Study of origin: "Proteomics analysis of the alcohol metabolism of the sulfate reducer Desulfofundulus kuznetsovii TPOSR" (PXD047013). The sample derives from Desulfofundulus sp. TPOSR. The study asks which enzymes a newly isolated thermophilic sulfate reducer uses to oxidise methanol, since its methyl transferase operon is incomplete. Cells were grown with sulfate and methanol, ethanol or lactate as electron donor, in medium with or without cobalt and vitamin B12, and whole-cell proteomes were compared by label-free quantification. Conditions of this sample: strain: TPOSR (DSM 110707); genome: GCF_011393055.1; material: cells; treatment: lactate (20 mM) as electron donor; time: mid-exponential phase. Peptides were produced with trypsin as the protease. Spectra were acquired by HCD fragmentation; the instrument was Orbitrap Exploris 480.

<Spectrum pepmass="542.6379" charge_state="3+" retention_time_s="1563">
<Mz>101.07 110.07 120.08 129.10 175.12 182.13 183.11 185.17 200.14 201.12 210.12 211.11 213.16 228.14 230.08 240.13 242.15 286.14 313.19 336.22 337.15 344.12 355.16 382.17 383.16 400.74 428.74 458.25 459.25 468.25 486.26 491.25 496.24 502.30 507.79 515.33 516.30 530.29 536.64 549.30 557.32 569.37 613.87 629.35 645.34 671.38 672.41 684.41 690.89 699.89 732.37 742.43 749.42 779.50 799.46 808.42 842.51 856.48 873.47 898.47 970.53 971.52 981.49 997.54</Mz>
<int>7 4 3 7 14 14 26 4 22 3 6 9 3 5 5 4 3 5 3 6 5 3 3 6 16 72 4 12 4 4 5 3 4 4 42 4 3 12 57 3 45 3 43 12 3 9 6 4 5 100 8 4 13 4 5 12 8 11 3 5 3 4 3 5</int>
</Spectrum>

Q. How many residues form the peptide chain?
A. Residues: 15.

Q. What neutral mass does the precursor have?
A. A neutral mass of 1624.892 Da follows from (m/z − 1.00728) × 3.

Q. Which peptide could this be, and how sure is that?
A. QVGDLVVDERGIAVR
Probability: 0.99
Also possible: n/a

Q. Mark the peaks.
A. 175.12 is y1; 515.33 is y5; 336.22 is y6^2; 400.74 is y7^2; 458.25 is y8^2; 507.79 is y9^2; 557.32 is y10^2; 613.87 is y11^2; 671.38 is y12^2; 699.89 is y13^2; 749.42 is y14^2; 228.14 is b2; 997.54 is y9-NH3; 690.89 is y13-H2O^2; 210.12 is b2-H2O; 211.11 is b2-NH3; 382.17 is b4-H2O; 383.16 is b4-NH3; 496.24 is b5-NH3; 808.42 is b8-H2O; 101.07 is a1; 200.14 is a2; 536.64 is parent-H2O^3; 185.17 is int(LV-CO); 213.16 is int(LV); 242.15 is int(GIA); 286.14 is int(GDL)

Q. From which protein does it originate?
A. Putative pyruvate formate lyase activating enzyme (SAMN02745219_02347, A0A1M6IJB3, Desulfofundulus thermosubterraneus), residues 206 to 220.

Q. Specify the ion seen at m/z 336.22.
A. Ion: y6^2. m/z: 336.22. Corresponds to the last 6 residues (RGIAVR), charge 2+.

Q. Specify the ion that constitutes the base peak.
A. Ion y13^2 is the peak at m/z 699.89: the last 13 residues (GDLVVDERGIAVR), charge 2+.